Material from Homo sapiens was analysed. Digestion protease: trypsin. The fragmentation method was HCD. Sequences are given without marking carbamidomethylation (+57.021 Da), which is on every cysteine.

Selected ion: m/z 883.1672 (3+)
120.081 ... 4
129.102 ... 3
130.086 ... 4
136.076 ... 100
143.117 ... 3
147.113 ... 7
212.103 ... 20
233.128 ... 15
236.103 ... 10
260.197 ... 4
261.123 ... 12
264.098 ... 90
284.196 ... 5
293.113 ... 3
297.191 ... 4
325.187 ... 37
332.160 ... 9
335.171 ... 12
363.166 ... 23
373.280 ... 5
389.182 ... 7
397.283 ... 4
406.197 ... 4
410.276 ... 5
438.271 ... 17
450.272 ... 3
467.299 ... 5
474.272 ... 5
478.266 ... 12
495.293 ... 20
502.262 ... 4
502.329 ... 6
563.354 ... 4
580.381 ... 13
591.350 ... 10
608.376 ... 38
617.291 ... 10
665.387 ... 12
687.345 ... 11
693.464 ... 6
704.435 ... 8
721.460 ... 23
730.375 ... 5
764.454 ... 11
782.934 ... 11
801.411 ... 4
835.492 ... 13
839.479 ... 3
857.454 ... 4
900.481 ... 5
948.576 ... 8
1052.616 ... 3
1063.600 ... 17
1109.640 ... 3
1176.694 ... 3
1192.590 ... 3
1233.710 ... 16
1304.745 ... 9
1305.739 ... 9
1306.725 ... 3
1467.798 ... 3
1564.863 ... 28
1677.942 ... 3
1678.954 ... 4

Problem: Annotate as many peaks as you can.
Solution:
  129.102 y1-H2O
  130.086 y1-NH3
  136.076 imm(Y)
  147.113 y1
  212.103 internal PN
  233.128 internal PY-CO
  236.103 a2
  260.197 y2
  261.123 internal PY
  264.098 b2
  284.196 internal LLG
  293.113 internal YE
  325.187 internal PNL
  332.160 internal PYA
  335.171 a3
  363.166 b3
  373.280 y3
  389.182 internal PYAG
  397.283 internal LLGI
  406.197 internal YEL
  438.271 internal PNLL
  495.293 internal PNLLG
  502.262 internal PYAGI
  608.376 internal PNLLGI
  617.291 internal PYAGID
  665.387 y5
  687.345 b6
  764.454 y6
  782.934 y14(2+)
  835.492 y7
  839.479 y15(2+)
  857.454 b8
  948.576 y8
  1063.600 y9
  1176.694 y10
  1233.710 y11
  1304.745 y12
  1305.739 y12 M+1
  1467.798 y13
  1564.863 y14
  1677.942 y15
  1678.954 y15 M+1

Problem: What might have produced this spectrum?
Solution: [+43.0058]-GYVPNLLGIIPYAGIDLAVYELLK, 99%

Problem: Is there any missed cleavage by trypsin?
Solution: Zero.